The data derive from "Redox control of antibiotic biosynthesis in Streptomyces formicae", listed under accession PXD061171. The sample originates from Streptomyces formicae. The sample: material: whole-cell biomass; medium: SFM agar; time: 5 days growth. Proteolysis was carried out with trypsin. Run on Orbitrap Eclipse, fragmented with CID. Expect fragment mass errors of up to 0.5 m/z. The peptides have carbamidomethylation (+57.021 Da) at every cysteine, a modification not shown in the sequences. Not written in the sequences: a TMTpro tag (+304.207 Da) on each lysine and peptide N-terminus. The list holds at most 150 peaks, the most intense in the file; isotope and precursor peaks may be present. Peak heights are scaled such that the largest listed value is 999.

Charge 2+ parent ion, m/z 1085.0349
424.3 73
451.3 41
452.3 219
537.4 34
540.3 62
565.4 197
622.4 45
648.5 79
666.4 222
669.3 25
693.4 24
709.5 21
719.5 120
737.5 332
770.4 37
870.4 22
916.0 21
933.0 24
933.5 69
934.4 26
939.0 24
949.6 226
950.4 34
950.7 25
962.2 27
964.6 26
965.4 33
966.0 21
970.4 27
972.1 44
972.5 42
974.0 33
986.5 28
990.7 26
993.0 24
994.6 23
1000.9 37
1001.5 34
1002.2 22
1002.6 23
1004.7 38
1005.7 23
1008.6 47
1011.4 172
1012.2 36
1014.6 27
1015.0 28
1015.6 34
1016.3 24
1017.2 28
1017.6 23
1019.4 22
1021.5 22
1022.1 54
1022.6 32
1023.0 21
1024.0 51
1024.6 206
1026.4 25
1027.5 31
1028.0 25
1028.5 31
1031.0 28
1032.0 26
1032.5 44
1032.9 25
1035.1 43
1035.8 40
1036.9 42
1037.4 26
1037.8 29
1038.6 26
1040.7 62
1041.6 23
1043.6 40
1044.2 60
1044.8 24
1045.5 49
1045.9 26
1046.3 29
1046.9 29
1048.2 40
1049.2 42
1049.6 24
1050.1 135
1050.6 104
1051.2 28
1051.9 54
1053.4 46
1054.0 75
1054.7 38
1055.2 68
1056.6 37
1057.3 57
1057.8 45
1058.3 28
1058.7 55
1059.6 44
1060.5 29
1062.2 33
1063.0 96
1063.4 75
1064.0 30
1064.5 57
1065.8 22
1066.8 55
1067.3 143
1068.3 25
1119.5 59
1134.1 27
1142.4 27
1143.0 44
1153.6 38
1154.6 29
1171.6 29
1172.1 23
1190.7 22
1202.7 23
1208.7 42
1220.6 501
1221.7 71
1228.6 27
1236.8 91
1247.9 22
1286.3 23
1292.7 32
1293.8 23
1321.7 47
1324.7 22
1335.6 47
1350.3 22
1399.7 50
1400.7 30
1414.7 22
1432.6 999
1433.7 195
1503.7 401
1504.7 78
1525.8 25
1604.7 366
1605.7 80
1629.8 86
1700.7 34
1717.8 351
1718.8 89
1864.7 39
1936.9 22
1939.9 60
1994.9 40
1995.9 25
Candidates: {"FLTAPDTWYTEAMYR": "99%"}
Mods: only the fixed ones
Formula: C95[13C]7H146N20[15N]2O28S
Precursor mass error: -1.0 ppm
Matched intensity: 55%
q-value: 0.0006
Protein match: N-acetylmuramoyl-L-alanine amidase (KY5_7686c, A0A291QMJ0)
Organism: Streptomyces formicae
Order not shown by the fragments: A12-R15
Assigned peaks: 1432.6 = y11+; 1220.6 = y9+; 1503.7 = y12+; 1604.7 = y13+; 1717.8 = y14+; 737.5 = b4+; 949.6 = b6+; 666.4 = b3+; 452.3 = b1+; 565.4 = b2+; 1433.7 = y11+ isotope; 719.5 = b4-H2O+; 1050.6 = b7+; 1236.8 = b8+; 1718.8 = y14+ isotope; 1629.8 = b11+; 1605.7 = y13+ isotope; 648.5 = b3-H2O+; 1504.7 = y12+ isotope; 424.3 = a1+; 1221.7 = y9+ isotope; 933.5 = y7+; 540.3 = y4+; 1119.5 = y8+; 1399.7 = b9+; 1335.6 = y10+; 1208.7 = a8+; 451.3 = y3-H2O+; 770.4 = y6+; 950.4 = b6+ isotope; 537.4 = a2+; 1400.7 = b9+ isotope; 934.4 = y7+ isotope; 669.3 = y5+; 709.5 = a4+